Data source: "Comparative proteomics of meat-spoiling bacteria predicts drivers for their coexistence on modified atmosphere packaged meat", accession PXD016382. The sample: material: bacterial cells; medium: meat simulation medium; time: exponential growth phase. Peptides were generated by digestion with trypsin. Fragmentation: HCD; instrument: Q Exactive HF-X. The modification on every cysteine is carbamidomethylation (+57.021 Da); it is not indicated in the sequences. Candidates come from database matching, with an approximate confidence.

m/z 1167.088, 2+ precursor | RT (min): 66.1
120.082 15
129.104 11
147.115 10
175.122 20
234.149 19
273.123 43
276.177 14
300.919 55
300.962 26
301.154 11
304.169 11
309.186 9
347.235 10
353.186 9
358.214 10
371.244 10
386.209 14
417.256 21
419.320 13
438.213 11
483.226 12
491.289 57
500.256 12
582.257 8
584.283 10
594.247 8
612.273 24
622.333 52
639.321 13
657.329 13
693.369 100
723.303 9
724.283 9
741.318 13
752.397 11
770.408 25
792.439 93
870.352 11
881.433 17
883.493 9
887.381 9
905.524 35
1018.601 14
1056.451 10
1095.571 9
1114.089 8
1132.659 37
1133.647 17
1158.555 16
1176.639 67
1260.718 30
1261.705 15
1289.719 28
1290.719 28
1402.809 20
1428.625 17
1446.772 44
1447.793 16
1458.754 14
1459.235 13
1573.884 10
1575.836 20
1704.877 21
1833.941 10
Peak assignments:
- y1, 147.12
- y2, 234.15
- y3, 347.24
- y5, 491.29
- y6, 622.33
- y7, 693.37
- y8, 792.44
- y9, 905.52
- y10, 1018.60
- y11, 1132.66
- y12, 1260.72
- y13, 1446.77
- y14, 1575.84
- y15, 1704.88
- y16, 1833.94
- b3, 273.12
- b4, 386.21
- b5, 500.26
- b8, 887.38
- y1-H2O, 129.10
- b5-NH3, 483.23
- b6-NH3, 612.27
- b7-NH3, 741.32
- b8-NH3, 870.35
- b9-NH3, 1056.45
- a4, 358.21
- prec-NH3²⁺, 1158.56
Peptide matches:
* TGNLNEEEWQNLIVAMGSLSK 0.99
Mods: none | Elemental formula: C100H161N27O35S | Bond coverage: 17 of 20 | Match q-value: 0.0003 | From protein: Replicative DNA helicase (dnaB, A0AAW9K1Z6) | Taxon: Carnobacterium maltaromaticum | Precursor neutral mass: 2332.161 Da